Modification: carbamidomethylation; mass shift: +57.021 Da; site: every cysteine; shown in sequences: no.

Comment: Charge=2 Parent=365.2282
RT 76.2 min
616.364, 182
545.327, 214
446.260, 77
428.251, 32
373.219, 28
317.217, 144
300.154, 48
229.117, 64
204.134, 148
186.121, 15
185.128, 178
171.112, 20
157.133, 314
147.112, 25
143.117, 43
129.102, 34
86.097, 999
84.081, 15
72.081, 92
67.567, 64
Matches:
1. LAVEIGK (confidence 50%)
2. LAVELGK (confidence 50%)
Leucine and isoleucine cannot be told apart here.
What each peak is (best match):
m/z 72.081: immonium V
m/z 84.081: immonium K-NH3
m/z 86.097: immonium L/I
m/z 129.102: y1-H2O
m/z 143.117: internal AV-CO
m/z 147.112: y1
m/z 157.133: a2
m/z 171.112: internal AV
m/z 185.128: b2
m/z 204.134: y2
m/z 229.117: internal VE
m/z 300.154: internal AVE
m/z 317.217: y3
m/z 428.251: y4-H2O
m/z 446.260: y4
m/z 545.327: y5
m/z 616.364: y6

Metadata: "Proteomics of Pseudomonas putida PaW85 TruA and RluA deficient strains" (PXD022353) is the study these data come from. The sample originates from Pseudomonas putida KT2440. Experimental condition: strain: PaW85 (KT2440 isogenic); material: whole cells; genotype: rluA deletion; medium: M9 glucose + casamino acids; time: mid-log phase. The enzyme used for digestion was trypsin. Analysis was carried out on LTQ Orbitrap XL.